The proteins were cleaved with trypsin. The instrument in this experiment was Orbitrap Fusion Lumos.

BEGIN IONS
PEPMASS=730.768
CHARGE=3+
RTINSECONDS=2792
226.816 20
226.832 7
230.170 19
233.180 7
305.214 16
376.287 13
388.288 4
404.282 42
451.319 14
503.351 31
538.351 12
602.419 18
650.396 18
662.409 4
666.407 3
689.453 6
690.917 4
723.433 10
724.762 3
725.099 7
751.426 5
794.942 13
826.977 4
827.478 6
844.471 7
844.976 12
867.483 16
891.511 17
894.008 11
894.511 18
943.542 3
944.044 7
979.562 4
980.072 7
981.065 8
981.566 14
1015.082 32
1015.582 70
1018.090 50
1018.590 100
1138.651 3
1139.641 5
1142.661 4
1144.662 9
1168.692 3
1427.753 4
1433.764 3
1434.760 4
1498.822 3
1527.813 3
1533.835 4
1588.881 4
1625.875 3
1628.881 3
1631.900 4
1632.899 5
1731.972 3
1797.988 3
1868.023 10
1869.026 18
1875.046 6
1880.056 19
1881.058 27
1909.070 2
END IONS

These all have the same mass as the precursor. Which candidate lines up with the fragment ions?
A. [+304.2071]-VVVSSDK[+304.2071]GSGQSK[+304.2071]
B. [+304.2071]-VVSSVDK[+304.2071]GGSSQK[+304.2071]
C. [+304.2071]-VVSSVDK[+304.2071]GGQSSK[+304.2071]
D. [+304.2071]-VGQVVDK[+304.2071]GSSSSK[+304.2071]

A ([+304.2071]-VVVSSDK[+304.2071]GSGQSK[+304.2071]). Matched fragment ions of the b and y series: 19 for A, 11 for B, 12 for C and 5 for D.

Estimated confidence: firm
Interpreted peaks: {"y1+ +K[+304.2071]": 451.32, "y2+ +S": 538.35, "y3+ +Q": 666.41, "y4+ +G": 723.43, "y6+ +GS": 867.48, "y7++ +K[+304.2071]": 650.40, "y9++ +SD": 751.43, "y10+ +S": 1588.88, "y10++": 794.94, "y11++ +V": 844.47, "y12++ +V": 894.01, "b1+ +[+304.2071]-V": 404.28, "b2+ +V": 503.35, "b3+ +V": 602.42, "b4+ +S": 689.45, "b6+ +SD": 891.51, "b7++ +K[+304.2071]": 662.41, "b8++ +G": 690.92, "b11++ +SGQ": 826.98, "a1+": 376.29, "prec-H2O+++": 724.76, "prec-NH3+++": 725.10, "tag ion": 305.21, "b11++ isotope": 827.48, "y11++ isotope": 844.98, "y12++ isotope": 894.51}